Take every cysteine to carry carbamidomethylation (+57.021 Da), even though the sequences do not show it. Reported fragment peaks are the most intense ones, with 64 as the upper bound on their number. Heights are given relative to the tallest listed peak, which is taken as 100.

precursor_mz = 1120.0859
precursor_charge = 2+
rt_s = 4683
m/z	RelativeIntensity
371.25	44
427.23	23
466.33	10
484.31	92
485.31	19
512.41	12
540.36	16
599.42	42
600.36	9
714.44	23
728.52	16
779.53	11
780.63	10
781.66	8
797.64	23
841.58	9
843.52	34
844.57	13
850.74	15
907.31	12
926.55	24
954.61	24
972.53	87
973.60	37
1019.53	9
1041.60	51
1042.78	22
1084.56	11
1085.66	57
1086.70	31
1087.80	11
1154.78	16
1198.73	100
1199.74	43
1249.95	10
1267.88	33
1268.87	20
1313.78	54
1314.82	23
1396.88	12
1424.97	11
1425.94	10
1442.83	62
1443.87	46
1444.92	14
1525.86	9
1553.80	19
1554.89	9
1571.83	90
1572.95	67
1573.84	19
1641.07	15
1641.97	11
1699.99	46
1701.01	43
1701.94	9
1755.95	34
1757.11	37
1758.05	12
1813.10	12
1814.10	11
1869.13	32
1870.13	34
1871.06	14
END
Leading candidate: ALELLKEEDLIEEDDIPVR
Match probability: 99%
Modified residues: none
Chemical formula: C98H163N23O36
Theoretical neutral mass: 2238.1631 Da
Share of listed intensity explained: 90%
Bond coverage: 14 of 18
Measured neutral mass: 2238.157 Da
Residues the ladder does not order: L2-L4, P17-R19
Fragment matches: 371.25 [y3], 427.23 [b4], 466.33 [y4-H2O], 484.31 [y4], 485.31 [y4 iso1], 512.41 [a5], 540.36 [b5], 599.42 [y5], 600.36 [y5 iso1], 714.44 [y6], 779.53 [b7-H2O], 797.64 [b7], 841.58 [y14-H2O^2+], 843.52 [y7], 844.57 [y7 iso1], 850.74 [y14^2+], 907.31 [y15^2+], 926.55 [b8], 954.61 [y8-H2O or y16-H2O^2+], 972.53 [y8], 973.60 [y8 iso1], 1041.60 [b9], 1042.78 [b9 iso1], 1084.56 [y18^2+], 1085.66 [y9], 1086.70 [y9 iso1], 1154.78 [b10], 1198.73 [y10], 1199.74 [y10 iso1], 1267.88 [b11], 1268.87 [b11 iso1], 1313.78 [y11], 1314.82 [y11 iso1], 1396.88 [b12], 1442.83 [y12], 1443.87 [y12 iso1], 1525.86 [b13], 1553.80 [y13-H2O], 1554.89 [y13-H2O iso1], 1571.83 [y13], 1572.95 [y13 iso1], 1699.99 [y14], 1701.01 [y14 iso1], 1755.95 [b15], 1757.11 [b15 iso1], 1813.10 [y15], 1814.10 [y15 iso1], 1869.13 [b16], 1870.13 [b16 iso1]

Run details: The material is from Ovis aries. The sample: strain: Ile-de-France; material: granulosa cells from preovulatory follicles; fraction: gel band 1. Digestion was done with trypsin. MS instrument: LTQ Orbitrap Velos. Low-resolution MS/MS; allow 0.5 m/z on fragment masses.